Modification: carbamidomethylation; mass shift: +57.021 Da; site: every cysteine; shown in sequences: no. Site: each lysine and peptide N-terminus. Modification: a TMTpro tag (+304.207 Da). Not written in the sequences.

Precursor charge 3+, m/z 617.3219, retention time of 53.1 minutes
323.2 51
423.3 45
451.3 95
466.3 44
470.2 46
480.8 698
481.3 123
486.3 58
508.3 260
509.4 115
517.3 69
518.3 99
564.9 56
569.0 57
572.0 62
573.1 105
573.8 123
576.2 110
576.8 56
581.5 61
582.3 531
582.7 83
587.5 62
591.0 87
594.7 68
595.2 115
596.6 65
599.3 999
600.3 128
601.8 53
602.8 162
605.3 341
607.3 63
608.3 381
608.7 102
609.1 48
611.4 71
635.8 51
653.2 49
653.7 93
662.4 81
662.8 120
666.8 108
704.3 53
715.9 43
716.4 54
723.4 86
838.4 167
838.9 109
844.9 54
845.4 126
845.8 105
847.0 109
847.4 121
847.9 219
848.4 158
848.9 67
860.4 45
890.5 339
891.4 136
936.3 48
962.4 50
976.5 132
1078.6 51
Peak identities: y4+ 518.3, y6+ 704.3, y8+ 890.5, y13++ 715.9, b2+ 576.2, b5+ 845.4, b5++ 423.3, b6++ 480.8, b8++ 573.8, b9++ 602.8, b10++ 666.8, b11++ 723.4, b13++ 838.4, a3+ 605.3, parent-H2O+++ 611.4, y8+ 13C 891.4
Likeliest peptide: DRGVIDGEGELTER, confident, 99%
Modifications: only the fixed ones
Precursor error: -3.4 ppm
Intensity explained: 32%
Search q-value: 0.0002
Source protein: SalK (KY5_7115c, A0A291QKZ4)
Protein positions: 227-240
Organism: Streptomyces formicae
Observed mass: 1848.944 Da
Residues whose order the peaks leave open: G3-I5, G7-E8, T12-E13

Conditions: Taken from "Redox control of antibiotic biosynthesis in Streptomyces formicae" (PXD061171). Species: Streptomyces formicae. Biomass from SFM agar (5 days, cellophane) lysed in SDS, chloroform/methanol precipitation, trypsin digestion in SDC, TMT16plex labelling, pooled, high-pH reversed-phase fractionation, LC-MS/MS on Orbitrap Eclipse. Peptides were generated by digestion with trypsin. The instrument was Orbitrap Eclipse, and the fragmentation method was CID. MS2 resolution: low (0.5 m/z tolerance).